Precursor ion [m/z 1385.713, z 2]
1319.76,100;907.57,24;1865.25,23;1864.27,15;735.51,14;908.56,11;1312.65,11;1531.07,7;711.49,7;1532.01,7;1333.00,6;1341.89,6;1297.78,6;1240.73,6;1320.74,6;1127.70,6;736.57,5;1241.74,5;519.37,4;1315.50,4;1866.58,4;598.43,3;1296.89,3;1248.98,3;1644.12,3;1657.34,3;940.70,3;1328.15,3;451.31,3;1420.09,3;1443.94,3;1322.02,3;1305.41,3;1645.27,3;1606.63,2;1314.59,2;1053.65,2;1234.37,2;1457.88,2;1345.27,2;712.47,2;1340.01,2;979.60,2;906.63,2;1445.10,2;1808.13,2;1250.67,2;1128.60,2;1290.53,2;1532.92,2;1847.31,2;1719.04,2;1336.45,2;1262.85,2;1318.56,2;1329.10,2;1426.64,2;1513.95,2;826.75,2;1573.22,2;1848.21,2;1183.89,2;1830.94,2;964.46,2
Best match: (+304.21)-VDTDGN(+0.98)GYISFNELNDLFK(+304.21)
Estimated confidence: 95%
Alternative assignments: none found
Modified residues: a TMTpro tag on the N-terminus, deamidation on N6 and a TMTpro tag on K19 | Bond coverage: 13 of 18 | Protein: Plastin-2 (LCP1, P13796) | Protein positions: 21-39 | Protein's organism: Homo sapiens
Matched peaks: 451.31 y1+ | 519.37 b2+ | 598.43 y2+ | 711.49 y3+ | 712.47 y3+ 13C | 735.51 b4+ | 736.57 b4+ 13C | 826.75 y4+ | 907.57 b6+ | 908.56 b6+ 13C | 940.70 y5+ | 1053.65 y6+ | 1127.70 b8+ | 1128.60 b8+ 13C | 1240.73 b9+ | 1241.74 b9+ 13C | 1296.89 y8+ | 1443.94 y9+ | 1445.10 y9+ 13C | 1457.88 b11-NH3+ | 1531.07 y10+ | 1532.01 y10+ 13C | 1644.12 y11+ | 1645.27 y11+ 13C | 1830.94 b14+ | 1864.27 y13+

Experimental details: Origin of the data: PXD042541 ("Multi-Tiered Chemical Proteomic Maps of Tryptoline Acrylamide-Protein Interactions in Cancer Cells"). The specimen is from Homo sapiens. Experimental condition: strain: Ramos; material: cells. Protein digestion was performed with trypsin. Fragmentation method: CID. Fragment m/z values are accurate only to about 0.5.